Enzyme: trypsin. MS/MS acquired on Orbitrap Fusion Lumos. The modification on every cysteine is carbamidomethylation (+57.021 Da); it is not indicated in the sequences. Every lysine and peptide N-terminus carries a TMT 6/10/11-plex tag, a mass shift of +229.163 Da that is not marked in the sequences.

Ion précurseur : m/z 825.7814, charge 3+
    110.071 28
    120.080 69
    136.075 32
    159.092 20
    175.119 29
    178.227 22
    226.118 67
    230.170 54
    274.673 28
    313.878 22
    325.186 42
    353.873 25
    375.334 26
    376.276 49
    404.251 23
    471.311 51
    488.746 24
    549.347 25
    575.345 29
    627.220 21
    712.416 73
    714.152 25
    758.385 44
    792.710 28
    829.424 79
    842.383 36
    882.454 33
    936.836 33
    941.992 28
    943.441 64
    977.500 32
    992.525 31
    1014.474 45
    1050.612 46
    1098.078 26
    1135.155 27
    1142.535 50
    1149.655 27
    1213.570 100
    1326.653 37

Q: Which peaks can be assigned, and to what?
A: 175.119 is y1+; 842.383 is y6+; 943.441 is y7+; 1014.474 is y8+; 1142.535 is y9+; 1213.570 is y10+; 1326.653 is y11+; 882.454 is y15++; 471.311 is b2+; 712.416 is b5+; 1050.612 is b8+; 325.186 is internal-PQV; 136.075 is immonium Y; 230.170 is intact tag

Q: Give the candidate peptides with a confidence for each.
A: LQPGSLPQVLAQATEMLYMR
Chance of being right: 99%

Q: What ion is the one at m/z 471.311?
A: The peak at m/z 471.311 is the ion b2+, which here means the first 2 residues (LQ), charge 1+.

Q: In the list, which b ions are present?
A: b2, b5 and b8.